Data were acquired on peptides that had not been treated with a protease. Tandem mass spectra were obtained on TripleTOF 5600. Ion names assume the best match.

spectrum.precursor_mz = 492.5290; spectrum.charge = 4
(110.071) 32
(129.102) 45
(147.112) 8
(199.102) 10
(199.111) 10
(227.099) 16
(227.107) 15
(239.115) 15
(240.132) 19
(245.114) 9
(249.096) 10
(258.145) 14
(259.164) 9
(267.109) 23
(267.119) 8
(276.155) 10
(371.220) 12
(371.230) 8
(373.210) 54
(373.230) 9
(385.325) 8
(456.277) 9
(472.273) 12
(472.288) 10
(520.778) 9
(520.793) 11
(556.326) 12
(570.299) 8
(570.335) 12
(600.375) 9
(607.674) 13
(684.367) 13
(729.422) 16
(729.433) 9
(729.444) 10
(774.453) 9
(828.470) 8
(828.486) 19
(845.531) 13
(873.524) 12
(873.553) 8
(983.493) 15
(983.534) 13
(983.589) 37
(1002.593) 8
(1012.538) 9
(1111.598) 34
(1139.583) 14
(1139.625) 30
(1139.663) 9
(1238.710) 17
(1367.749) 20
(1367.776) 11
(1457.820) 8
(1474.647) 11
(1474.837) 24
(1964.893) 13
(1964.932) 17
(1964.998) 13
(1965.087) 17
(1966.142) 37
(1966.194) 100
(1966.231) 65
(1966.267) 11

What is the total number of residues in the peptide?
Residues: 16.

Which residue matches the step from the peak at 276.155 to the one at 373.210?
Taking the difference yields 97.055, in agreement with proline (P), residue mass 97.053.

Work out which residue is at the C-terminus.
Lysine, symbol K.

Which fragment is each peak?
147.112 [y1 +K], 276.155 [y2 +E], 373.210 [y3 +P], 472.273 [y4 +V], 600.375 [y5 +K], 729.422 [y6 +E], 828.486 [y7 +V], 267.109 [b2 +HE], 520.778 [b8^2], 1139.625 [b9 +V], 570.335 [b9^2], 1238.710 [b10 +V], 1367.749 [b11 +E], 684.367 [b11^2], 607.674 [b15^3], 129.102 [y1-18], 258.145 [y2-18], 249.096 [b2-18], 373.230 [b6-18^2], 239.115 [a2], 456.277 [VVEK internal], 110.071 [imm H]

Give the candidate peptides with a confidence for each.
1. HEVKLRNYVVEKVPEK	0.99